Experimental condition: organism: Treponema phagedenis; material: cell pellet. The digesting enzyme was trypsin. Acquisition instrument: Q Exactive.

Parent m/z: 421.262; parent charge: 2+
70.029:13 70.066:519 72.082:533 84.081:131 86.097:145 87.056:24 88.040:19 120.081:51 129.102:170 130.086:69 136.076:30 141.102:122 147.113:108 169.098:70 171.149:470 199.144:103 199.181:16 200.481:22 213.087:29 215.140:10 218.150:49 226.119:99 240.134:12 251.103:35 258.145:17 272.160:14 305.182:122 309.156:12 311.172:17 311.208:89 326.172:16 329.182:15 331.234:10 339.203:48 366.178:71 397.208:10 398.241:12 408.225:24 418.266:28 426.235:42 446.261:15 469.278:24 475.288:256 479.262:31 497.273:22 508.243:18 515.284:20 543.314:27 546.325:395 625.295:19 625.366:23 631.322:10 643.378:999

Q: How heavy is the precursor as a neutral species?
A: 840.509 Da, calculated as (m/z − 1.00728) × 2.

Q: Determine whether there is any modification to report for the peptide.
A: Modifications to report: none.

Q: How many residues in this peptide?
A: It contains 9 residues.

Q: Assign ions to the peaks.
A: 147.113: y1 | 218.150: y2 | 305.182: y3 | 418.266: y4 | 475.288: y5 | 546.325: y6 | 643.378: y7 | 199.144: b2 | 129.102: y1-H2O | 130.086: y1-NH3 | 625.366: y7-H2O | 171.149: a2 | 141.102: int. PA-CO | 169.098: int. PA | 226.119: int. PAG | 240.134: int. GLS-H2O | 258.145: int. GLS | 272.160: int. LSA | 329.182: int. AGLS | 339.203: int. PAGL | 426.235: int. PAGLS | 497.273: int. PAGLSA | 70.066: imm(P) | 72.082: imm(V) | 84.081: imm(K-NH3) | 86.097: imm(L/I)

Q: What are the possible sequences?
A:
- VVPAGLSAK (almost certain)

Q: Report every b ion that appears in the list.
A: b2.

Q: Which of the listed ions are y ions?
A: y1, y2, y3, y4, y5, y6 and y7.